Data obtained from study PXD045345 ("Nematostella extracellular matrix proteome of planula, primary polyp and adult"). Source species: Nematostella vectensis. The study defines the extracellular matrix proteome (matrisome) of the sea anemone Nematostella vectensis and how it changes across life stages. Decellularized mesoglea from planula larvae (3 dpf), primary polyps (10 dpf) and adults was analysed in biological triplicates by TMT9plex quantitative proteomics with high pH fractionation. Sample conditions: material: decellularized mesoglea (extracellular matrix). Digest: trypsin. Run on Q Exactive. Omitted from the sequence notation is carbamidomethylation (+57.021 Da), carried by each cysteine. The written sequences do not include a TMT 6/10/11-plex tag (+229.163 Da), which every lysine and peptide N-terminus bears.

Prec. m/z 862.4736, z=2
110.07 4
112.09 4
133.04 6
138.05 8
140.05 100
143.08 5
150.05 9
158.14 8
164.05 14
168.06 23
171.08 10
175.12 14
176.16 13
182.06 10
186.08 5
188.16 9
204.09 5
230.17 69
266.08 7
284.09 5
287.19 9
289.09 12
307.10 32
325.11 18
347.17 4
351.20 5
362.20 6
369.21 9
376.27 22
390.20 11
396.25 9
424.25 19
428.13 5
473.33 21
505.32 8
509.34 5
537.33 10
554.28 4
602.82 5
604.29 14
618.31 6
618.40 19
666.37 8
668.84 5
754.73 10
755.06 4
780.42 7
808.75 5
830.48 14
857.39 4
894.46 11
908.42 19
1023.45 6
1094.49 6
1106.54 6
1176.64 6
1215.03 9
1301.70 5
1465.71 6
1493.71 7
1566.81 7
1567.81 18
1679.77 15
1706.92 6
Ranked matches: {"GHLENNPDLEK": 0.99}
Modified residues: only the fixed ones | Formula: C69[13C]8H124N18[15N]2O24 | Error: +1.2 ppm | Bond coverage: 9 of 10 | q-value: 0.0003 | Protein: 60S acidic ribosomal protein P0 (NEMVEDRAFT_v1g237425, A7SQ36) | Protein's organism: Nematostella vectensis | Measured neutral mass: 1722.933 Da
Ion assignments:
110.07: immonium H
230.17: whole tag
287.19: b1
376.27: y1
396.25: a2
424.25: b2
505.32: y2
509.34: a3
537.33: b3
618.40: y3
666.37: b4
780.42: b5
830.48: y5
894.46: b6
1106.54: b8